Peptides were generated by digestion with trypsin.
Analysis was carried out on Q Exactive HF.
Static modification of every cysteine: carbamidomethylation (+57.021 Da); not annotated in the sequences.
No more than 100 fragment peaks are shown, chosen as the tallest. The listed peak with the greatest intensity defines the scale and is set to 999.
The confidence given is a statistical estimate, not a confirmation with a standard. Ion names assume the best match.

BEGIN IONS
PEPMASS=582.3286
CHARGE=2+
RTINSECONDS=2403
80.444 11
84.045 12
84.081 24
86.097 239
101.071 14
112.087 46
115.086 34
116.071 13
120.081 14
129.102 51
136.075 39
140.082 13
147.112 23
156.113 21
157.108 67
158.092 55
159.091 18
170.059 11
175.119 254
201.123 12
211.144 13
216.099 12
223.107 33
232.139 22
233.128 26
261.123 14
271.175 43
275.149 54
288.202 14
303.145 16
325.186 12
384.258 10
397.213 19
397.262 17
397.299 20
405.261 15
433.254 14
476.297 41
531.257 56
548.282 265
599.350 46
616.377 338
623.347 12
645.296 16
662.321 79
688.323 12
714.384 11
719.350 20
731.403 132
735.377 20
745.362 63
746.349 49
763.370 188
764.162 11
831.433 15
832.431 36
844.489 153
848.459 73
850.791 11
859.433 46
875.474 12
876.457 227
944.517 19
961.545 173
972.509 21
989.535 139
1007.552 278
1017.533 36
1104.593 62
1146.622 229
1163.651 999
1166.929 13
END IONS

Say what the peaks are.
175.119 y1, 288.202 y2, 616.377 y5, 731.403 y6, 844.489 y7, 1007.552 y8, 433.254 b3, 548.282 b4, 662.321 b5, 763.370 b6, 876.457 b7, 989.535 b8, 157.108 y1-H2O, 158.092 y1-NH3, 271.175 y2-NH3, 384.258 y3-NH3, 599.350 y5-NH3, 714.384 y6-NH3, 303.145 b2-NH3, 531.257 b4-NH3, 645.296 b5-NH3, 745.362 b6-H2O, 746.349 b6-NH3, 859.433 b7-NH3, 972.509 b8-NH3, 405.261 a3, 735.377 a6, 848.459 a7, 961.545 a8, 1163.651 precursor, 216.099 int NT, 86.097 immonium L/I, 112.087 immonium R-NH3, 136.075 immonium Y

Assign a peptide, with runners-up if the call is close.
* RYIDNTLLR - 0.99